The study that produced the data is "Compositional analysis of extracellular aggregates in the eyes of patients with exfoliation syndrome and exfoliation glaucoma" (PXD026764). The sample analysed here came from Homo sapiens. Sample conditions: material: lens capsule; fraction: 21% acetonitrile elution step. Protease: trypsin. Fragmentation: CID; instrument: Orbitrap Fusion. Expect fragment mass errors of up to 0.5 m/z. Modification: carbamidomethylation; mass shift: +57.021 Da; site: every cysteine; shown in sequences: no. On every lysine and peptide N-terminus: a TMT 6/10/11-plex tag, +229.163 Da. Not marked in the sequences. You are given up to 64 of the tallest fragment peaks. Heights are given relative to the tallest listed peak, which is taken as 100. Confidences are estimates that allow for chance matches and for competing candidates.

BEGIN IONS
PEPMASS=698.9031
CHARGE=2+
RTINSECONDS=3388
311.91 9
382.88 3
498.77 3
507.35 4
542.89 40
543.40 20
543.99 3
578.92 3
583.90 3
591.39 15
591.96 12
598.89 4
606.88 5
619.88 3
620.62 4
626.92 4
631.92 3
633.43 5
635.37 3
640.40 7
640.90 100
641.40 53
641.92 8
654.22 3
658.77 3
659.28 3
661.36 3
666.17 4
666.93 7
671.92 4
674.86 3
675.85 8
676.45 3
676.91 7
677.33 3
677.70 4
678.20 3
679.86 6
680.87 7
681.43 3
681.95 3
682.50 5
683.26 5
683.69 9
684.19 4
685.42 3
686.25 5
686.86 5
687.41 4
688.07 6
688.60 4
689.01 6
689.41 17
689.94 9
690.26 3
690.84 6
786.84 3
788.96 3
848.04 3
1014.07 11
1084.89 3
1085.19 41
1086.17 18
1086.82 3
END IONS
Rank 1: VQAAVGTSAAPVP, 45% / other, 55%
Marked peaks:
311.91 y(3) +PVP
382.88 y(4) +A
1085.19 b(10)
689.41 precursor-H2O²⁺
1086.17 b(10) 13C